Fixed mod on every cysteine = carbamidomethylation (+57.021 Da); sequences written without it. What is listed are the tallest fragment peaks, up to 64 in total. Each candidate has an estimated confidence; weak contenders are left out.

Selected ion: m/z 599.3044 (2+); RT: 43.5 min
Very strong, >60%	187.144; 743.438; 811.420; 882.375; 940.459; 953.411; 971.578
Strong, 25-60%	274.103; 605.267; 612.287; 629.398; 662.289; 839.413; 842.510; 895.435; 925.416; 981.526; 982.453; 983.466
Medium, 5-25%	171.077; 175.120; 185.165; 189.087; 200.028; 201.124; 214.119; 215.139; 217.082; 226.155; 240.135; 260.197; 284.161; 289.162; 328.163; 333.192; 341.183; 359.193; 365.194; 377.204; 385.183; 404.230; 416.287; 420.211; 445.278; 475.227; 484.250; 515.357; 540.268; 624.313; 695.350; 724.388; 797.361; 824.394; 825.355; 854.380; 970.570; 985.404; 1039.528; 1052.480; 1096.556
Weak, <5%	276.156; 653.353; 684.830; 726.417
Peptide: TDGISALYTEK
Estimated confidence: 0.99
Competing matches: none in contention
Calculated mass: 1196.5925 Da; Cleavages seen: 9 of 10; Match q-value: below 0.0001; Neutral mass: 1196.594 Da; Residues whose order the peaks leave open: E10-K11
Fragment matches:
276.16,y2
377.20,y3
540.27,y4
653.35,y5
724.39,y6
811.42,y7
981.53,y9
1096.56,y10
217.08,b2
274.10,b3
359.19,y3-H2O
189.09,a2

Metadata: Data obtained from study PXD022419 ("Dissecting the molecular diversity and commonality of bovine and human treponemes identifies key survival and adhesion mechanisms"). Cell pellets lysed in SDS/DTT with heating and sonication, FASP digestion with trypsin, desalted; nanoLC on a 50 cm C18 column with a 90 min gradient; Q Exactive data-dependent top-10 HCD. Recorded for this sample: organism: Treponema phagedenis; material: cell pellet. Protein digestion was performed with trypsin. Acquisition instrument: Q Exactive.